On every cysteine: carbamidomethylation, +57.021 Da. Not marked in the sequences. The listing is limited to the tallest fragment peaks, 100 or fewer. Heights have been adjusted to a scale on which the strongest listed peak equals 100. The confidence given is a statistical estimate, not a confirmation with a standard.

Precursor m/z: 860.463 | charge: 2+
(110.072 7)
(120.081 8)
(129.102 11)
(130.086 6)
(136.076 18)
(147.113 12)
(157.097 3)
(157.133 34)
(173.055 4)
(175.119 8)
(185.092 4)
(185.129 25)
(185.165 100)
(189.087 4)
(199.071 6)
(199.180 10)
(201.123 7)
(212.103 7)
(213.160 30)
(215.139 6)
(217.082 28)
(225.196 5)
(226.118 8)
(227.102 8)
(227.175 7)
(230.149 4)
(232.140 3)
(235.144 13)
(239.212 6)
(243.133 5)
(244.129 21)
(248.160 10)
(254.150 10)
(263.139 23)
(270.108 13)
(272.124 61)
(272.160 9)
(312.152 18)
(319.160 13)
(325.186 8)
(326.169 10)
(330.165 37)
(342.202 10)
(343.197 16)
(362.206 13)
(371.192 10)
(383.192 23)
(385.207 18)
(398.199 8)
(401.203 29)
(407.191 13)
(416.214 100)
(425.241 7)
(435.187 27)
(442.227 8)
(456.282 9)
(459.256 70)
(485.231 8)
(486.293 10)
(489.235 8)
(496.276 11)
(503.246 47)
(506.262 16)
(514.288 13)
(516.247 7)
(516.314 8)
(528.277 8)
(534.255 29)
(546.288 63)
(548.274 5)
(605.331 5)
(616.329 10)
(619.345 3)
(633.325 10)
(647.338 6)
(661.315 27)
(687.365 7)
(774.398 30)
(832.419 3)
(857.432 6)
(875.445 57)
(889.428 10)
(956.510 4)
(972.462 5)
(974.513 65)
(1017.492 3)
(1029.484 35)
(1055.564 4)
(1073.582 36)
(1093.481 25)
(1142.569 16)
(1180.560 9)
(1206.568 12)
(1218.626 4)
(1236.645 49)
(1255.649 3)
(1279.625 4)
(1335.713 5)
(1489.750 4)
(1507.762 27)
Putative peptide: IVN[Deamidated]GVYVVTLDSPNTK, 99%
Modified residues: deamidation on N3; Elemental formula: C77H126N18O26; Calculated mass: 1718.9091 Da; Bonds covered: 13 of 15; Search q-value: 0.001; Measured neutral mass: 1718.911 Da; Order not shown by the fragments: I1-V2, N3-G4
Assigned peaks:
ion	m/z
y1-H2O	129.102
y1-NH3	130.086
immonium Y	136.076
y1	147.113
GV internal	157.097
N[Deamidated]G internal	173.055
SP internal	185.092
a2	185.165
VT internal	201.123
PN internal	212.103
b2	213.160
TL internal	215.139
y2-H2O	230.149
VY-CO internal	235.144
y2	248.160
VY internal	263.139
VN[Deamidated]G internal	272.124
TLD internal	330.165
y3	362.206
VN[Deamidated]GV internal	371.192
b4	385.207
N[Deamidated]GVY internal	435.187
y4-NH3	442.227
y4	459.256
y5-H2O	528.277
y5	546.288
a6	619.345
b6	647.338
y6	661.315
y7	774.398
y8-H2O	857.432
y8	875.445
y9-H2O	956.510
y9	974.513
y10-H2O	1055.564
y10	1073.582
y11-H2O	1218.626
y11	1236.645
y12	1335.713
y14-H2O	1489.750
y14	1507.762

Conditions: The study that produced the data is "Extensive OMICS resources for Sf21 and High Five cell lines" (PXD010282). The study covers Spodoptera frugiperda and Trichoplusia ni. Digestion enzyme: trypsin. Peaks come from MaxQuant's processed lists, in which most multiply charged fragments are given as 1+.